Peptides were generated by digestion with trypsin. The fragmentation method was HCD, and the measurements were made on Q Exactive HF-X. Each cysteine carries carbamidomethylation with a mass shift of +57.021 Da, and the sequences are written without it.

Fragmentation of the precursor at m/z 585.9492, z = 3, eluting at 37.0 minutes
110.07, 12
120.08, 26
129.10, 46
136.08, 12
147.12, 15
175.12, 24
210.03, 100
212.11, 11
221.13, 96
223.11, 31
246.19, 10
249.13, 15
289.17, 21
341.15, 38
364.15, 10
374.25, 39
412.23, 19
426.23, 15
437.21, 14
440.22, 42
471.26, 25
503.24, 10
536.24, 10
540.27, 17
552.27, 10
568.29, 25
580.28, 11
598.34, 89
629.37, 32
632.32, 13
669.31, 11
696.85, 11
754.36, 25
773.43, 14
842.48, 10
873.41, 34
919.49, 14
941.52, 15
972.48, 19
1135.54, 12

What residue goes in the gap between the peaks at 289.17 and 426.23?
Here the gap is 137.06, a match for histidine (H) with its residue mass of 137.06.

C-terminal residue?
Arginine (R).

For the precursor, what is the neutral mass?
1754.826 Da, the result of (m/z minus 1.00728) times 3.

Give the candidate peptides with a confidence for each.
TFDEKYVGFENHGGR
Match confidence: confident

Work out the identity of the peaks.
110.07 = imm(H) | 120.08 = imm(F) | 136.08 = imm(Y) | 175.12 = y1 | 221.13 = a2 | 249.13 = b2 | 289.17 = y3 | 364.15 = b3 | 426.23 = y4 | 437.21 = y8++ | 503.24 = y13+++ | 536.24 = DEKY internal | 540.27 = y5 | 552.27 = y14+++ | 580.28 = precursor-NH3+++ | 632.32 = y11++ | 669.31 = y6 | 696.85 = y12++ | 754.36 = y13++ | 873.41 = y8 | 972.48 = y9 | 1135.54 = y10